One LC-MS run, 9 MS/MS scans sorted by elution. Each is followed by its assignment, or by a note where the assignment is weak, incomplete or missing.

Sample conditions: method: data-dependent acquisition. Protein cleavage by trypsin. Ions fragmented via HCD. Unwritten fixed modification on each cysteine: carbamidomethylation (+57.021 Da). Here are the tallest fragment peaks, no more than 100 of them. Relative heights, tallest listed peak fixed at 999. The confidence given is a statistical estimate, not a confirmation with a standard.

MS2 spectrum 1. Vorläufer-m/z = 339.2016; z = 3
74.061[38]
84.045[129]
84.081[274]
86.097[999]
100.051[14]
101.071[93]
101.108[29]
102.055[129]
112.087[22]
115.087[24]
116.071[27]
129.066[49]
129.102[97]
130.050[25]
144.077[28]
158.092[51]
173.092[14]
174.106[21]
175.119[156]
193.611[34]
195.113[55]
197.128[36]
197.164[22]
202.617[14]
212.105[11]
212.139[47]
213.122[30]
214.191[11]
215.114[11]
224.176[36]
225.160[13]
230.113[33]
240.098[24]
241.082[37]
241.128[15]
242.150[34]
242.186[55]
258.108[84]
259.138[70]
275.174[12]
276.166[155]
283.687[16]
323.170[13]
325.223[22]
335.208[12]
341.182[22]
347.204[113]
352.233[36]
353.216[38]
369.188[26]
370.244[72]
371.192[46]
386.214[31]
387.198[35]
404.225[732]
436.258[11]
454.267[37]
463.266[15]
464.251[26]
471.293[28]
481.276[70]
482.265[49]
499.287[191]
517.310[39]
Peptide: KLQELGATR
Estimated confidence: 0.99
Modified residues: none | Error: +0.8 ppm
Assigned peaks: 175.12 y1, 276.17 y2, 347.20 y3, 174.11 y3++, 404.23 y4, 202.62 y4++, 517.31 y5, 242.19 b2, 370.24 b3, 499.29 b4, 158.09 y1-NH3, 259.14 y2-NH3, 386.21 y4-H2O, 387.20 y4-NH3, 193.61 y4-H2O++, 224.18 b2-H2O, 225.16 b2-NH3, 352.23 b3-H2O, 353.22 b3-NH3, 481.28 b4-H2O, 482.27 b4-NH3, 101.11 a1, 214.19 a2, 471.29 a4, 129.07 int. GA, 173.09 int. AT, 212.11 int. GAT-H2O, 230.11 int. GAT, 240.10 int. QE-H2O, 242.15 int. LQ, 258.11 int. QE, 371.19 int. LQE, 74.06 imm. T, 84.05 imm. E-H2O, 84.08 imm. K-NH3, 86.10 imm. L/I, 101.07 imm. Q, 102.06 imm. E, 112.09 imm. R-NH3

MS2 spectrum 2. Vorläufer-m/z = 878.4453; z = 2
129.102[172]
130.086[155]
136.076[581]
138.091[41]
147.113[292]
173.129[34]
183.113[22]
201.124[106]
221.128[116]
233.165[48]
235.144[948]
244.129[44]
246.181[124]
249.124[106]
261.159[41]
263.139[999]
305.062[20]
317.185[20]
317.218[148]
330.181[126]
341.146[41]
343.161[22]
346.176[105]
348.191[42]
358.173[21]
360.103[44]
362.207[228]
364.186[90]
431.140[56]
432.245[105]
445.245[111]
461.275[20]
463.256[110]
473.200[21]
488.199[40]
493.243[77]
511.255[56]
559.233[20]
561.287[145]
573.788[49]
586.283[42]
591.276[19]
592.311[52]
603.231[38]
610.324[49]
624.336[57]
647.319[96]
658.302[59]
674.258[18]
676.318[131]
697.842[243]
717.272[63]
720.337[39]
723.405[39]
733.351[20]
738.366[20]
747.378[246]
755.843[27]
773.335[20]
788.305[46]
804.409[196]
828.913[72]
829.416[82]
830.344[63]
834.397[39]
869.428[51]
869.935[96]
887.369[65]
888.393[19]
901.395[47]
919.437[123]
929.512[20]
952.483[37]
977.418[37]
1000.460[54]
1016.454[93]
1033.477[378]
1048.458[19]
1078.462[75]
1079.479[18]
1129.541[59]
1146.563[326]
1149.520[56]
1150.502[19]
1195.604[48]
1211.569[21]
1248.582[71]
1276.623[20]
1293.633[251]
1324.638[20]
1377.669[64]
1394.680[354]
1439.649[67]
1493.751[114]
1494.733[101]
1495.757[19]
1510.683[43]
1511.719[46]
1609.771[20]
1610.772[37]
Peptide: VYVTFLNDKDEDAVK
Estimated confidence: 0.99
Modified residues: none | Error: +1.9 ppm
Assigned peaks: 147.11 y1, 246.18 y2, 317.22 y3, 432.25 y4, 561.29 y5, 676.32 y6, 804.41 y7, 919.44 y8, 1033.48 y9, 1146.56 y10, 573.79 y10++, 1293.63 y11, 647.32 y11++, 1394.68 y12, 697.84 y12++, 1493.75 y13, 747.38 y13++, 828.91 y14++, 263.14 b2, 362.21 b3, 463.26 b4, 610.32 b5, 723.41 b6, 952.48 b8, 1195.60 b10, 1324.64 b11, 720.34 b12++, 1609.77 b14, 129.10 y1-H2O, 130.09 y1-NH3, 658.30 y6-H2O, 1016.45 y9-NH3, 1129.54 y10-NH3, 738.37 y13-H2O++, 445.25 b4-H2O, 592.31 b5-H2O, 235.14 a2, 869.94 p-NH3++, 173.13 int. VT-CO, 183.11 int. VT-H2O, 201.12 int. VT, 221.13 int. TF-CO, 233.17 int. FL-CO, 244.13 int. DK, 249.12 int. TF, 261.16 int. FL, 330.18 int. VTF-H2O, 343.16 int. LND, 346.18 int. YVT-H2O, 348.19 int. VTF, 358.17 int. NDK, 360.10 int. DED, 364.19 int. YVT, 431.14 int. DEDA, 461.28 int. VTFL, 473.20 int. NDKD, 488.20 int. DKDE, 511.26 int. YVTF, 136.08 imm. Y, 829.42 y14++ iso1, 1610.77 b14 iso1

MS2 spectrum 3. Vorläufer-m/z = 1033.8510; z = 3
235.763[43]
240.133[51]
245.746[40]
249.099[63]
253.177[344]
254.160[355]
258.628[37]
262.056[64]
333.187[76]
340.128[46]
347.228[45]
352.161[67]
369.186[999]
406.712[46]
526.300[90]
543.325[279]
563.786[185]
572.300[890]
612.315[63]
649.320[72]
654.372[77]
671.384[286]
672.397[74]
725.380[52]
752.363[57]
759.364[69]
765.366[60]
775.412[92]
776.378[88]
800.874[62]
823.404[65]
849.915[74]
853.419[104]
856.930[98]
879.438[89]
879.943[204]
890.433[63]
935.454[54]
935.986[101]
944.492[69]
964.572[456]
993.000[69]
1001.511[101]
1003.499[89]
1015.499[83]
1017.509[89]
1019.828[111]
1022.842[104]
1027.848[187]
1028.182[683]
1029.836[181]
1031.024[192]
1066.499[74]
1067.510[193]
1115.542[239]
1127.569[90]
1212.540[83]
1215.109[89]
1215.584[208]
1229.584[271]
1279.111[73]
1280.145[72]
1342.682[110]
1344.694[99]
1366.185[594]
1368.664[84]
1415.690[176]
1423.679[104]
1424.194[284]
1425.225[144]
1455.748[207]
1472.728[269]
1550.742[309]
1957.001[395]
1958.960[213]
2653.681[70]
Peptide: RPDGSVIRFDGNACVILNNNSEQPIGTR
Estimated confidence: 0.45
Lower-ranked matches: RPDGSVIRFDGNACVLLNNNSEQPIGTR - 0.45
Mass alone cannot separate the I and L versions.
Assigned peaks, taking the likeliest candidate: 333.19 y3, 543.33 y5, 671.38 y6, 1001.51 y9, 1115.54 y10, 1229.58 y11, 1342.68 y12, 1455.75 y13, 1366.19 y25++, 1423.68 y26++, 254.16 b2, 369.19 b3, 612.32 b6, 725.38 b7, 572.30 b10++, 879.44 b16++, 935.99 b17++, 993.00 b18++, 1279.11 b23++, 526.30 y5-NH3, 1212.54 y11-NH3, 352.16 b3-NH3, 563.79 b10-NH3++, 649.32 b12-NH3++, 1368.66 b13-NH3, 1027.85 p-H2O+++, 1028.18 p-NH3+++

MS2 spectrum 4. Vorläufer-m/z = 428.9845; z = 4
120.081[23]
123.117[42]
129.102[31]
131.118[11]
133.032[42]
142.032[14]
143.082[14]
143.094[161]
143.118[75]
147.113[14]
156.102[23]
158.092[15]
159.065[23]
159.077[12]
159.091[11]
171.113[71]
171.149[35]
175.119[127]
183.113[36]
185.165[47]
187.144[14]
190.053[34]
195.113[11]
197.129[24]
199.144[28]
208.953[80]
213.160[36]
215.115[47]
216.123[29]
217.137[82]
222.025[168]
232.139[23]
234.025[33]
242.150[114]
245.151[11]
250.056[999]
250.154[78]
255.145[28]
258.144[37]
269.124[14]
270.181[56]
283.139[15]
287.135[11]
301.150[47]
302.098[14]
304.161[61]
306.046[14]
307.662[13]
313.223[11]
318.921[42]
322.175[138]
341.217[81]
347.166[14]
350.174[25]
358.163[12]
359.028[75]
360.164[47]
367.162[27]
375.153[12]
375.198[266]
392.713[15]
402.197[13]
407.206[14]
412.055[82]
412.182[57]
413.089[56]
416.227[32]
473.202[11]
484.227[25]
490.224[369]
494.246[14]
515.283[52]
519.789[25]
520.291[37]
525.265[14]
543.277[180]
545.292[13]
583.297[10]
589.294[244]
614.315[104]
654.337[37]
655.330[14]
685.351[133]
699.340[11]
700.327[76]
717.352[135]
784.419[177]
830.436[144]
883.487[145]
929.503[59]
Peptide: KGDEIAAVVLQVDAER
Estimated confidence: 0.99
Modified residues: none | Error: -0.9 ppm
Assigned peaks: 175.12 y1, 304.16 y2, 375.20 y3, 490.22 y4, 589.29 y5, 717.35 y6, 830.44 y7, 929.50 y8, 301.15 b3, 543.28 b5, 614.32 b6, 307.66 b6++, 685.35 b7, 784.42 b8, 392.71 b8++, 883.49 b9, 158.09 y1-NH3, 287.14 y2-NH3, 473.20 y4-NH3, 699.34 y6-H2O, 700.33 y6-NH3, 350.17 y6-H2O++, 407.21 y7-NH3++, 283.14 b3-H2O, 412.18 b4-H2O, 525.27 b5-H2O, 515.28 a5, 143.08 int. AA, 143.12 int. AV-CO, 171.11 int. AV, 171.15 int. VV-CO, 185.17 int. VL-CO, 199.14 int. VV, 213.16 int. VL, 242.15 int. LQ, 270.18 int. AVV, 302.10 int. GDE, 341.22 int. VLQ, 358.16 int. DEI

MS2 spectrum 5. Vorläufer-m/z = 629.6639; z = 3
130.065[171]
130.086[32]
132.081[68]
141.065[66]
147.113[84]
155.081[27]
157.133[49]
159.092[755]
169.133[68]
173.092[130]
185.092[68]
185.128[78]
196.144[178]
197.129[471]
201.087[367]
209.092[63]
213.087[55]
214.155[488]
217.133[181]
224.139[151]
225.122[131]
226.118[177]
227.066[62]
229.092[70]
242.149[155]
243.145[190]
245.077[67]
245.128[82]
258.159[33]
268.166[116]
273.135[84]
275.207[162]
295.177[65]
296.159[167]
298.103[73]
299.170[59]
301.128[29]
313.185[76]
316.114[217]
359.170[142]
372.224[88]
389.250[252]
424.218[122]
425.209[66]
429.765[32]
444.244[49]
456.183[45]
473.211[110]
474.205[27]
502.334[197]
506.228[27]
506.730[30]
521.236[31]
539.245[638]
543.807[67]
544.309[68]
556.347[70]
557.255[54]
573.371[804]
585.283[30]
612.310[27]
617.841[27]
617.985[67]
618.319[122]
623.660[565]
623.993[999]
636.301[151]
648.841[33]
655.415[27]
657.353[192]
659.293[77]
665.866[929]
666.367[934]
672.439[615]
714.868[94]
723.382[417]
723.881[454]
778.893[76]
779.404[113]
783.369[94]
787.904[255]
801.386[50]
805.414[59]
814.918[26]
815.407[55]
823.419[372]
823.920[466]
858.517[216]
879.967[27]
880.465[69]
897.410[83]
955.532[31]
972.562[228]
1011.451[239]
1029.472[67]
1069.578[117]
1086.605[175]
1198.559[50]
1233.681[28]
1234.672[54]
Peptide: QLAEDPFNNWVALNKK
Estimated confidence: 0.99
Modified residues: none | Error: +0.6 ppm
Assigned peaks: 147.11 y1, 275.21 y2, 389.25 y3, 502.33 y4, 573.37 y5, 672.44 y6, 858.52 y7, 429.77 y7++, 972.56 y8, 1086.61 y9, 543.81 y9++, 1233.68 y10, 665.87 y11++, 723.38 y12++, 787.90 y13++, 823.42 y14++, 879.97 y15++, 242.15 b2, 313.19 b3, 557.26 b5, 801.39 b7, 1029.47 b9, 130.09 y1-NH3, 372.22 y3-NH3, 556.35 y5-NH3, 655.42 y6-NH3, 955.53 y8-NH3, 1069.58 y9-NH3, 657.35 y11-NH3++, 714.87 y12-NH3++, 778.89 y13-H2O++, 224.14 b2-H2O, 225.12 b2-NH3, 295.18 b3-H2O, 296.16 b3-NH3, 424.22 b4-H2O, 539.25 b5-H2O, 636.30 b6-H2O, 783.37 b7-H2O, 897.41 b8-H2O, 1011.45 b9-H2O, 214.16 a2, 623.66 p-H2O+++, 623.99 p-NH3+++, 157.13 int. LA-CO, 173.09 int. AE-CO, 185.09 int. DP-CO, 185.13 int. LA, 201.09 int. AE, 213.09 int. DP, 217.13 int. PF-CO, 227.07 int. ED-H2O, 229.09 int. NN, 243.15 int. NK, 245.08 int. ED, 245.13 int. PF, 273.14 int. NW-CO, 298.10 int. AED-H2O, 299.17 int. ALN, 301.13 int. NW, 316.11 int. AED, 359.17 int. PFN, 473.21 int. PFNN, 659.29 int. PFNNW, 159.09 imm. W, 544.31 y9++ iso1, 666.37 y11++ iso1, 723.88 y12++ iso1, 823.92 y14++ iso1

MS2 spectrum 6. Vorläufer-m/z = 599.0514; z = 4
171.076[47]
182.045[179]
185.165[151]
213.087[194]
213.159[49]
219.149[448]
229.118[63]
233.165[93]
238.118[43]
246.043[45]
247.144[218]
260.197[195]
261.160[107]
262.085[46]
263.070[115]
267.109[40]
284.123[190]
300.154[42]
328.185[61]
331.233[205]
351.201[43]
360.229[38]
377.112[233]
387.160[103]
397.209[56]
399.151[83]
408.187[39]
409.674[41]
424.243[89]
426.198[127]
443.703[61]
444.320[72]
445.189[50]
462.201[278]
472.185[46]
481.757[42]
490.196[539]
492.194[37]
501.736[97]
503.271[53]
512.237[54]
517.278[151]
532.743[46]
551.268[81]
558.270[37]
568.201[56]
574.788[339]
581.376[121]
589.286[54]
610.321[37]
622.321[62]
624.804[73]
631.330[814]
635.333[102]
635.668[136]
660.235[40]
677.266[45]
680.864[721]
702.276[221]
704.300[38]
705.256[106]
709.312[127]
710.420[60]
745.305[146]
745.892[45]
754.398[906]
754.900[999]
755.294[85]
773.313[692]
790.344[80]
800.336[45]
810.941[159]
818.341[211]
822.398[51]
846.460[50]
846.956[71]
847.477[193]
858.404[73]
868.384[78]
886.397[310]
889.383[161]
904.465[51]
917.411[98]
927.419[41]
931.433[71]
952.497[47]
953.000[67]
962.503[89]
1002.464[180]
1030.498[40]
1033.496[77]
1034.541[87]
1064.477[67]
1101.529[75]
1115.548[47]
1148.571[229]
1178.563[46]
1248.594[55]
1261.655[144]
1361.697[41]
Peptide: DM(ox)GGLPDALFVIDADHEHIAIK
Estimated confidence: 0.99
Modified residues: oxidation on M2 | Error: +1.3 ppm
Assigned peaks: 260.20 y2, 331.23 y3, 444.32 y4, 581.38 y5, 710.42 y6, 847.48 y7, 424.24 y7++, 962.50 y8, 481.76 y8++, 517.28 y9++, 1148.57 y10, 574.79 y10++, 1261.66 y11, 631.33 y11++, 680.86 y12++, 754.40 y13++, 503.27 y13+++, 810.94 y14++, 846.46 y15++, 952.50 y17++, 635.33 y17+++, 263.07 b2, 377.11 b4, 490.20 b5, 702.28 b7, 773.31 b8, 886.40 b9, 622.32 y11-H2O++, 745.89 y13-NH3++, 426.20 b5-CH4SO, 472.19 b5-H2O, 709.31 b8-CH4SO, 822.40 b9-CH4SO, 868.38 b9-H2O, 462.20 a5, 858.40 a9, 185.17 int. VI-CO, 213.09 int. PD, 213.16 int. VI, 219.15 int. FV-CO, 229.12 int. ID, 233.17 int. LF-CO, 247.14 int. FV, 261.16 int. LF, 262.09 int. M(ox)GG, 267.11 int. HE, 284.12 int. PDA, 300.15 int. DAL, 328.19 int. VID, 360.23 int. LFV, 397.21 int. LPDA, 635.67 y17+++ iso1, 754.90 y13++ iso1, 846.96 y15++ iso1, 953.00 y17++ iso1

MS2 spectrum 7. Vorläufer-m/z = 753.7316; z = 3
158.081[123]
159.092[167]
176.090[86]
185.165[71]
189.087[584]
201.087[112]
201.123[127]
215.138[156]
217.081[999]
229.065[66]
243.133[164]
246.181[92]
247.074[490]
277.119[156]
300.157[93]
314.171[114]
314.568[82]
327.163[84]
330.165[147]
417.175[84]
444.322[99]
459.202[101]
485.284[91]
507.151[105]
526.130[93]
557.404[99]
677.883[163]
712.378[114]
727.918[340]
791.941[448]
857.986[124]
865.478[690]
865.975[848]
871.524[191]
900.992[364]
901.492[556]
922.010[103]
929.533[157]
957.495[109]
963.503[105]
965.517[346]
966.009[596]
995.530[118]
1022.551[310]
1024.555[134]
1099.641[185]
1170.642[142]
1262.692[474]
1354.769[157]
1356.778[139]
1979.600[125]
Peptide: SELEAFEVALENVRPTVEVK
Estimated confidence: 0.90
Modified residues: none | Error: -2.9 ppm
Assigned peaks: 246.18 y2, 1170.64 y10, 1354.77 y12, 677.88 y12++, 791.94 y14++, 865.48 y15++, 900.99 y16++, 965.52 y17++, 217.08 b2, 330.17 b3, 459.20 b4, 189.09 a2, 300.16 int. EVA, 314.17 int. LEA, 865.98 y15++ iso1, 901.49 y16++ iso1

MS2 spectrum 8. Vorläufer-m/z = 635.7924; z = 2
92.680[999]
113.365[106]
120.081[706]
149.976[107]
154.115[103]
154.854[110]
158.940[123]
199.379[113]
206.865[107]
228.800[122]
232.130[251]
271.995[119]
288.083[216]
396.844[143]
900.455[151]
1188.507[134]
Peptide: DGDVMNFLFNV
Estimated confidence: 0.60
Lower-ranked matches: anything else - 0.40
Assigned peaks: 232.13 y2, 288.08 b3, 120.08 imm. F

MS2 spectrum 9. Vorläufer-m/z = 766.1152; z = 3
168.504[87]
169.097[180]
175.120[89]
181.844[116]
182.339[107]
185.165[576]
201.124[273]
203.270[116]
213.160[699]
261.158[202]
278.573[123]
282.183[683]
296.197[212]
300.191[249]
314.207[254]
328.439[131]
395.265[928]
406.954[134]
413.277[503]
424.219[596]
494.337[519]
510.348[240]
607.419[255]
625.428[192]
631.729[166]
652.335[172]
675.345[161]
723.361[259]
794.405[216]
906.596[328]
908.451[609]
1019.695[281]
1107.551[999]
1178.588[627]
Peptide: VLSLLVPALLVAGAANAAEVYNK
Estimated confidence: 0.99
Modified residues: none | Error: +1.5 ppm
Assigned peaks: 261.16 y2, 424.22 y3, 652.34 y5, 723.36 y6, 794.41 y7, 908.45 y8, 1107.55 y11, 1178.59 y12, 213.16 b2, 300.19 b3, 413.28 b4, 625.43 b6, 906.60 b9, 1019.70 b10, 282.18 b3-H2O, 395.27 b4-H2O, 607.42 b6-H2O, 185.17 a2, 169.10 int. PA, 201.12 int. LS, 296.20 int. LSL-H2O, 314.21 int. LSL, 494.34 int. PALLV